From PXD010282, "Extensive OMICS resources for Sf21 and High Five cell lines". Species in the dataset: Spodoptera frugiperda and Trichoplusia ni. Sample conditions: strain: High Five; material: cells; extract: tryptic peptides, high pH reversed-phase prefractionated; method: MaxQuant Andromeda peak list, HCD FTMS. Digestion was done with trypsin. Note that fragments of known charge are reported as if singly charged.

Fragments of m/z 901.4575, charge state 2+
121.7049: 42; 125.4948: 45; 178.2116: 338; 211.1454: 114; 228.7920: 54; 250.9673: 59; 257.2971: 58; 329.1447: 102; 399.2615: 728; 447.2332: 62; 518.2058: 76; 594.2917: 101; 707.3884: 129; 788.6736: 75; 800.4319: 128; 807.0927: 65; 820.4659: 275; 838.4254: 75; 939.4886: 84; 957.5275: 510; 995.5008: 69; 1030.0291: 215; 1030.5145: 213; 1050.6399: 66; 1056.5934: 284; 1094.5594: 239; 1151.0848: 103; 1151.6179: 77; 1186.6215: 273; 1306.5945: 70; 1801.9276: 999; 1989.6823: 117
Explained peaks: 447.2332 y4; 594.2917 y5 +F; 707.3884 y6 +L; 820.4659 y7 +L; 957.5275 y8 +H; 1056.5934 y9 +V; 800.4319 y14++; 518.2058 b5
Sequence: SDLSDEVVHLLFSANR [99%]
PTMs: none; Elemental formula: C78H124N22O27; Calculated mass: 1800.9006 Da; Intensity explained: 27%; Protein: Thymidylate kinase (LOC113492125, A0A7E5VAC6); Taxon: Trichoplusia ni; Measured neutral mass: 1800.900 Da